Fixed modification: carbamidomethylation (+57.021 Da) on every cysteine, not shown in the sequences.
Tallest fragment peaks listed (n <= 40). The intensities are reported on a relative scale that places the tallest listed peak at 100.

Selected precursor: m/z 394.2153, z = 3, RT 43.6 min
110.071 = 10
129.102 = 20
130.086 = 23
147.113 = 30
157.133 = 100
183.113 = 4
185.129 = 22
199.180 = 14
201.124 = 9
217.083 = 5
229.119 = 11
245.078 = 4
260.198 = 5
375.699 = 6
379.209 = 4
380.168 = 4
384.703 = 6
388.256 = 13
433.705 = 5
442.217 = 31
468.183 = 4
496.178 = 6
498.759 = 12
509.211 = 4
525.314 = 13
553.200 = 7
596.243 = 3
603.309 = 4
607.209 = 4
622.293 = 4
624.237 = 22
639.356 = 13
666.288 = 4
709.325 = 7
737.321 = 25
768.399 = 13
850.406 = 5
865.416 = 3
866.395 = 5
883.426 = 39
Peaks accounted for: imm H (110.071), y1-H2O (129.102), y1-NH3 (130.086), y1 (147.113), a2 (157.133), b2 (185.129), int ID-CO (201.124), int DE-CO (217.083), int ID (229.119), int DE (245.078), y2 (260.198), y7-H2O++ (375.699), int HGAI (379.209), int NHGA (380.168), y7++ (384.703), y4 (388.256), y8-NH3++ (433.705), y8++ (442.217), int DENH (496.178), y9++ (498.759), y5 (525.314), y6 (639.356), y7 (768.399), b8 (850.406), y8-H2O (865.416), y8-NH3 (866.395), y8 (883.426)
Suggested sequence: ALIDENHGAIK [confident]
Elemental formula: C51H85N15O17 | Calculated monoisotopic mass: 1179.6248 Da | Precursor error: -0.6 ppm | Share of listed intensity explained: 80% | Bonds covered: 9 of 10 | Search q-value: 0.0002 | Order taken from the database: A1-L2

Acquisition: The proteins underwent trypsin digestion. Note that the data were acquired on Orbitrap Exploris 480 with HCD fragmentation.